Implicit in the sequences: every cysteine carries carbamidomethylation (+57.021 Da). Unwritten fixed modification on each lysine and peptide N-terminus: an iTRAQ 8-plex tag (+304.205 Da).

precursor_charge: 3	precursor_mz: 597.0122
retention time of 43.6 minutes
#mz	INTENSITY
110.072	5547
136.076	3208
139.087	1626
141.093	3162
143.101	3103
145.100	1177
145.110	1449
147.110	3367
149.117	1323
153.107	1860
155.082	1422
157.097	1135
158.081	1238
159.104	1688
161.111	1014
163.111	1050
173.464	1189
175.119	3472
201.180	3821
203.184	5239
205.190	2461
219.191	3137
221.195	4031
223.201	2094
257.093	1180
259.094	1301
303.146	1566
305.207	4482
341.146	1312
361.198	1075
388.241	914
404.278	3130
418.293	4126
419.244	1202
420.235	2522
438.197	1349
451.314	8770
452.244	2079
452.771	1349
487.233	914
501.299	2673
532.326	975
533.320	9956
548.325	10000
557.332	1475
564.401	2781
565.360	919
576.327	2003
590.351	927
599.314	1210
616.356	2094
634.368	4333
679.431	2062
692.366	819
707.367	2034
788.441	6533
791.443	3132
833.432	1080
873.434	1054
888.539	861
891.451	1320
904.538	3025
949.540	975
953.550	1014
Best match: LDTPGPPQDLK
Confidence: 99%
Other possibilities: nothing close
Theoretical neutral mass: 1788.0243 Da; Explained intensity: 32%; Measured neutral mass: 1788.015 Da; Cleavage: one end was not made by the enzyme; Order taken from the database: P4-G5, P7-Q8
Marked peaks:
y1 451.314
y2 564.401
y3 679.431
y5 904.538
y5(2+) 452.771
y6(2+) 501.299
b1 418.293
b2 533.320
b3 634.368
b5 788.441
b3-H2O 616.356
internal PQD 341.146
internal PPQD 438.197

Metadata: The biological source of the sample is Sus scrofa domesticus. Sample conditions: run type: fraction series; strain: Duroc x Landrace x Large White crossbred; material: longissimus dorsi skeletal muscle; multiplexed diets: control (1.31% lysine), lysine deficiency (0.83% lysine), lysine rescue, pooled reference; fraction: 10. The proteins had been digested by trypsin. Mass spectrometer: Orbitrap Fusion. Fragmentation method: HCD.